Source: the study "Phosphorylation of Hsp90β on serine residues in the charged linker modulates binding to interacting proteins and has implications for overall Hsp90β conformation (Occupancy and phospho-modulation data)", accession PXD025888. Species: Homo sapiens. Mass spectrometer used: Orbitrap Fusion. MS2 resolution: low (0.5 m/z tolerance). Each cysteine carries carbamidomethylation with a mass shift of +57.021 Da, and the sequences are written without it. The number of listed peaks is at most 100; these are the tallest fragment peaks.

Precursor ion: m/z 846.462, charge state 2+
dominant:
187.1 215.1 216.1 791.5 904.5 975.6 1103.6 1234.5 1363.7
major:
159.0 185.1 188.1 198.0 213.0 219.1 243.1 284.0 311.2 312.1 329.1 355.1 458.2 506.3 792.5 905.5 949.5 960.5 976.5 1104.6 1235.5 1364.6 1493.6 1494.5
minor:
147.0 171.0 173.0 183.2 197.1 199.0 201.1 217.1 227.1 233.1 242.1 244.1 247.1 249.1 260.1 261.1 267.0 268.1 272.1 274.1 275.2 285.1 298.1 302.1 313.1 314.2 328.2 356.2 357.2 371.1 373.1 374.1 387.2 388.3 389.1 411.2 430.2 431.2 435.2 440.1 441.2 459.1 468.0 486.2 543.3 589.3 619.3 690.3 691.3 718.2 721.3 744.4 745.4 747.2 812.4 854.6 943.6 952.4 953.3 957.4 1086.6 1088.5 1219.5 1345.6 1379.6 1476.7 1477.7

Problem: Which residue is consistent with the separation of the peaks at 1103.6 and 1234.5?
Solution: The gap is 130.9, which matches methionine (M), residue mass 131.0.

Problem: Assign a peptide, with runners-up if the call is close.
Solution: {"NTIEMQAITALAHLR[+10.0083]": "99%"}

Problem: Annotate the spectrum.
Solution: y1 = 185.1; b2-H2O = 198.0; b2 = 216.1; y2 = 298.1; b3-H2O = 311.2; b3-NH3 = 312.1; b3 = 329.1; a4 = 430.2; y3 = 435.2; b4-H2O = 440.1; b4 = 458.2; b4 M+1 = 459.1; y4 = 506.3; b5 = 589.3; y5 = 619.3; y6 = 690.3; y7 = 791.5; y7 M+1 = 792.5; y8 = 904.5; y8 M+1 = 905.5; y9 = 975.6; y9 M+1 = 976.5; y10-NH3 = 1086.6; y10 = 1103.6; y10 M+1 = 1104.6; y11 = 1234.5; y11 M+1 = 1235.5; y12 = 1363.7; y12 M+1 = 1364.6; y13 = 1476.7; y13 M+1 = 1477.7